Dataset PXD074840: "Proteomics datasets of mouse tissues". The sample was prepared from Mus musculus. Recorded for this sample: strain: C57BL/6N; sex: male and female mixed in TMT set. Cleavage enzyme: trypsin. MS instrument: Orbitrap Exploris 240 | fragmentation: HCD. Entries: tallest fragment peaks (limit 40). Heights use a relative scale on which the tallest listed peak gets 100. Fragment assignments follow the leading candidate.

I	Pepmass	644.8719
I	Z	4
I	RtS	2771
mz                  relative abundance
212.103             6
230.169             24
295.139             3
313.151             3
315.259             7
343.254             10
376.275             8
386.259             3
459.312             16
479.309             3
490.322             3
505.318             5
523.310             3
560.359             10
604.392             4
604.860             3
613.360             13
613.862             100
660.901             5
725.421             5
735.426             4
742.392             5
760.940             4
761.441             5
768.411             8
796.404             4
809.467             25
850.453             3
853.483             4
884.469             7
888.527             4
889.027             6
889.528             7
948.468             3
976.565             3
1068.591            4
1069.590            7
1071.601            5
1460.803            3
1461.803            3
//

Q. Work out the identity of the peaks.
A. 230.169 is tag ion, 295.139 is internal-TPN-H2O, 313.151 is internal-TPN, 376.275 is y1, 459.312 is b2, 505.318 is y2, 560.359 is b3, 660.901 is y7²⁺, 725.421 is y8²⁺, 735.426 is y4, 760.940 is y9²⁺, 761.441 is y9²⁺ 13C, 809.467 is y10²⁺, 850.453 is y5

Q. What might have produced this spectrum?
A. TK(+229.16)TPNTSPAELK(+229.16)DMVEK(+229.16)
ID confidence: 0.99

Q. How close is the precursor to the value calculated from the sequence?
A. With a calculated m/z of 644.8698, the error comes to +3.3 ppm.

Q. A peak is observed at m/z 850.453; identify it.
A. m/z 850.453 is assigned as y5, that is, the last 5 residues (DMVEK), charge 1+.

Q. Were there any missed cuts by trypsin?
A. 2 altogether: after K2 and K12.

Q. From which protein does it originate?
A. Vitamin D-binding protein (Gc, P21614), residues 428 to 444.